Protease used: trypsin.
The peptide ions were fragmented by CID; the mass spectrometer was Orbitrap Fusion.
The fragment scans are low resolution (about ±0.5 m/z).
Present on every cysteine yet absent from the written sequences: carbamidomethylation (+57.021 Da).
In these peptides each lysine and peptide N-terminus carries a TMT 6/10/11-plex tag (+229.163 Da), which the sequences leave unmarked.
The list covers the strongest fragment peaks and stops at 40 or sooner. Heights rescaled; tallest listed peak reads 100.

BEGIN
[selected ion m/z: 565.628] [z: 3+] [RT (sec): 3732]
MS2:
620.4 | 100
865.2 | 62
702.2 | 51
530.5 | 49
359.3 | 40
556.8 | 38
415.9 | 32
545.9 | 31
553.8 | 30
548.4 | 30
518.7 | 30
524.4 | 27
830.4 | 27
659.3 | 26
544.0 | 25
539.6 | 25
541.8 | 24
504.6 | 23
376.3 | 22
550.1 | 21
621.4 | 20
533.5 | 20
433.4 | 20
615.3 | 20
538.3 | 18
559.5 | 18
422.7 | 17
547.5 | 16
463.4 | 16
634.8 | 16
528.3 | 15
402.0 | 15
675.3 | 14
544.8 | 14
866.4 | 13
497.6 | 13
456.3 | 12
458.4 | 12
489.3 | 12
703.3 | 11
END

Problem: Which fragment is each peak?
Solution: 528.3: y4; 615.3: y5; 702.2: y6; 865.2: y7; 433.4: y7(2+); 538.3: y9(2+); 620.4: b3; 830.4: b5; 359.3: y9(3+) or b4(2+); 621.4: b3+i; 703.3: y6+i; 866.4: y7+i

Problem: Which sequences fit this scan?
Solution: YLNPLYSSESHR
P(correct): 0.99